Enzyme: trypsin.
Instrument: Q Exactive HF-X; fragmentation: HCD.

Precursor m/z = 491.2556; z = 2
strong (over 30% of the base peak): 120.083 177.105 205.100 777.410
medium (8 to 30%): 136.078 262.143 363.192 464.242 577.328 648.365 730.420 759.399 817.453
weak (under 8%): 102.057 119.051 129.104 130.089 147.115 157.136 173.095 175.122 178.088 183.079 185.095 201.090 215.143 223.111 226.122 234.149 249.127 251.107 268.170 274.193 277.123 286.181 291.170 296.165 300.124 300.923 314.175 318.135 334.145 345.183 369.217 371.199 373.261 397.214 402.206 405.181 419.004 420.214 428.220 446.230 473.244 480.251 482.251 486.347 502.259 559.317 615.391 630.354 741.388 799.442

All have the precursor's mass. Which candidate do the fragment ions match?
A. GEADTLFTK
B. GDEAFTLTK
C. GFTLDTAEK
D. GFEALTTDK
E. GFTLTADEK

Option: D; peptide: GFEALTTDK.

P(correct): 99%
Ion assignments:
y1	147.12
y2	262.14
y3	363.19
y4	464.24
y5	577.33
y6	648.37
y7	777.41
b2	205.10
b3	334.15
b4	405.18
y1-H2O	129.10
y1-NH3	130.09
y3-H2O	345.18
y4-H2O	446.23
y5-H2O	559.32
y6-H2O	630.35
y7-H2O	759.40
a2	177.11
precursor-H2O++	482.25
EA-CO internal	173.10
EA-H2O internal	183.08
EA internal	201.09
LT internal	215.14
FE-CO internal	249.13
ALT-H2O internal	268.17
FE internal	277.12
ALT internal	286.18
EAL-H2O internal	296.17
TTD-H2O internal	300.12
EAL internal	314.18
TTD internal	318.14
imm. E	102.06
imm. F	120.08
Probable second peptide in the scan: YSDELVVR/2 at m/z 490.76, with y1 175.12, b2 251.11, y2 274.19, y3 373.26, y4 486.35, y5 615.39, y6 730.42, y7 817.45